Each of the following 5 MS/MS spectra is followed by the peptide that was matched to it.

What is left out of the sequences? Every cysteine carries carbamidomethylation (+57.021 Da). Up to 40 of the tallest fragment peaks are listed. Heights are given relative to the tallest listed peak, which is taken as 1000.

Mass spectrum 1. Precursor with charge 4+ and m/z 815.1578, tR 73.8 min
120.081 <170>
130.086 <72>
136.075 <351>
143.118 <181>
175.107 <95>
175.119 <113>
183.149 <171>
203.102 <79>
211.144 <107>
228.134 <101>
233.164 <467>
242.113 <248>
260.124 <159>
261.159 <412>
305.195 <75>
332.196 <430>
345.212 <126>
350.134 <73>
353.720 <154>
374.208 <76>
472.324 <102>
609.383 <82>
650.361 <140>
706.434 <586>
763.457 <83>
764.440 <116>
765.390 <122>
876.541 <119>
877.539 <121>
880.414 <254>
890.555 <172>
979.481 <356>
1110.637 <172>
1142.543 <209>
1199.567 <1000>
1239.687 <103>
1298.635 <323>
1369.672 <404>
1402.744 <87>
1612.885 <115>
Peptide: [Carbamyl]-FYTAVSRPSRGEPHFIAVGYVDDTQFVR [90%]
Modifications: carbamylation on the N-terminus
Ion assignments:
120.081,imm F
136.075,imm Y
175.119,y1
228.134,int(AVG)
233.164,int(FI-CO)
261.159,int(FI)
332.196,int(FIA)
650.361,y5
765.390,y6
880.414,y7
979.481,y8
1142.543,y9
1199.567,y10
1298.635,y11
1369.672,y12

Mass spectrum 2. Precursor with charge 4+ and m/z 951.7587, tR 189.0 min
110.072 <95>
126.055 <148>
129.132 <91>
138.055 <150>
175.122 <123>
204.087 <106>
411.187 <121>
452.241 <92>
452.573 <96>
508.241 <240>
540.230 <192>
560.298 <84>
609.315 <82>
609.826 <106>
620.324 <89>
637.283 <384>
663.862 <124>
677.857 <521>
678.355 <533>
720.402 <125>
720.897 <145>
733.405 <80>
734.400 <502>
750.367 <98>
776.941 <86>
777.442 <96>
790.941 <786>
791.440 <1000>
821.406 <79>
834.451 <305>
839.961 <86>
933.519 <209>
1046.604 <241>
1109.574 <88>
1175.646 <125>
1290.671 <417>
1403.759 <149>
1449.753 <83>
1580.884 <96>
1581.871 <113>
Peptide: TKSGNTFRPEVHLLPPPSEELALN[Deamidated]ELVTLTCLAR [90%]
Modifications: deamidation on N24
Ion assignments:
110.072,imm H
175.122,y1
411.187,int(PPSE)
452.241,b12^3
452.573,b12^3 M+1
508.241,int(PPPSE)
540.230,int(PPSEE)
609.315,b11^2
620.324,y5
637.283,int(PPPSEE)
677.857,b12^2
678.355,b12^2 M+1
733.405,y6
734.400,b13^2
790.941,b14^2
791.440,b14^2 M+1
834.451,y7
933.519,y8
1046.604,y9
1175.646,y10
1290.671,y11
1403.759,y12
1449.753,b13-H2O
1580.884,b14

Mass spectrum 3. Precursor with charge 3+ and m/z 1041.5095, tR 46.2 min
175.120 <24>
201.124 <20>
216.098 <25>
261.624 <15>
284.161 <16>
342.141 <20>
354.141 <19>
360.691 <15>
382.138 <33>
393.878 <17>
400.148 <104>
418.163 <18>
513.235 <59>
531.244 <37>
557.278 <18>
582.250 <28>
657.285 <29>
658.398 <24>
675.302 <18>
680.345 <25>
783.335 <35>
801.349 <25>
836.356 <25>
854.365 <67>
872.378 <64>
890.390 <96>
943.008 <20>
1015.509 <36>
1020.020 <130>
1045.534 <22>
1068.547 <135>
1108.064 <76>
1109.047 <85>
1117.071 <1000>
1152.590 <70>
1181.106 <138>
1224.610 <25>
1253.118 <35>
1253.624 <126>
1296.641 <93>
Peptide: SGASDLSGSGAPPPGVGAQAAAAAEEEEREVVR [90%]
Modifications: none
Ion assignments:
175.120,y1
201.124,int(LS)
216.098,b3
400.148,b5-H2O
418.163,b5
513.235,b6-H2O
531.244,b6
657.285,b8-H2O
658.398,y5
675.302,b8
801.349,b10-H2O
872.378,b11-H2O
890.390,b11
1020.020,y20^2
1045.534,y8
1068.547,y21^2
1108.064,y22-H2O^2
1117.071,y22^2
1152.590,y23^2
1181.106,y24^2
1224.610,y25^2
1253.118,y26^2
1296.641,y27^2

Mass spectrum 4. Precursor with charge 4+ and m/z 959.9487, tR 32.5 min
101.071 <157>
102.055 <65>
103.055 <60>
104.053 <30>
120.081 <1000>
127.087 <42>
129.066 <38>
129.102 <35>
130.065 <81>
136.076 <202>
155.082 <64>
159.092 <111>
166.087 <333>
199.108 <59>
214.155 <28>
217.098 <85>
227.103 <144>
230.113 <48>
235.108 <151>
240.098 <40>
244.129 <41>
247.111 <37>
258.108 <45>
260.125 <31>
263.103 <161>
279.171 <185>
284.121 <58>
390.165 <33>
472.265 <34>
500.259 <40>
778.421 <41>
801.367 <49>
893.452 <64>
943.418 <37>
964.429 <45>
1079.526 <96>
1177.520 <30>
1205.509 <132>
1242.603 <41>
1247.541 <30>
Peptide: FDSDAASPREEPRAPWIEQEGPEYWDRNTQIF [90%]
Modifications: none
Ion assignments:
101.071,imm Q
102.055,imm E
120.081,imm F
127.087,int(GP-CO)
136.076,imm Y
155.082,int(GP)
159.092,imm W
166.087,y1
199.108,int(EP-CO)
227.103,int(EP)
230.113,int(TQ)
235.108,a2
240.098,int(EQ-H2O)
258.108,int(EQ)
263.103,b2
279.171,y2
390.165,int(PEY)
500.259,int(RNTQ)
778.421,y6
893.452,y7
1079.526,y8
1177.520,a11
1205.509,b11
1242.603,y9

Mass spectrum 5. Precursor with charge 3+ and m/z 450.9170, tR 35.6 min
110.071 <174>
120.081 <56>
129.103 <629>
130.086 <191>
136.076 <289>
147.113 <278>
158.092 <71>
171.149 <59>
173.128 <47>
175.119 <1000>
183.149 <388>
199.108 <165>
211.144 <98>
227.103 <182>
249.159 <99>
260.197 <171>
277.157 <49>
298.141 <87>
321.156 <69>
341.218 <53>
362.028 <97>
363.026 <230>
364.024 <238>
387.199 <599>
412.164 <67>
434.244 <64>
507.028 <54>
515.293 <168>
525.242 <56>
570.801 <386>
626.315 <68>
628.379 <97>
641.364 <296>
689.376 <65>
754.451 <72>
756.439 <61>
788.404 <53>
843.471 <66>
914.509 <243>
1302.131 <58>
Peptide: LPPEASQLKPDR [99%]
Modifications: none
Ion assignments:
158.092,y1-NH3
175.119,y1
183.149,a2
199.108,int(PE-CO)
211.144,b2
227.103,int(PE)
298.141,int(PEA)
387.199,y3
515.293,y4
570.801,y10^2
626.315,int(PEASQL)
628.379,y5
756.439,y6
843.471,y7
914.509,y8

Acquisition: Sample source (organism): Homo sapiens. Fragmentation technique: HCD.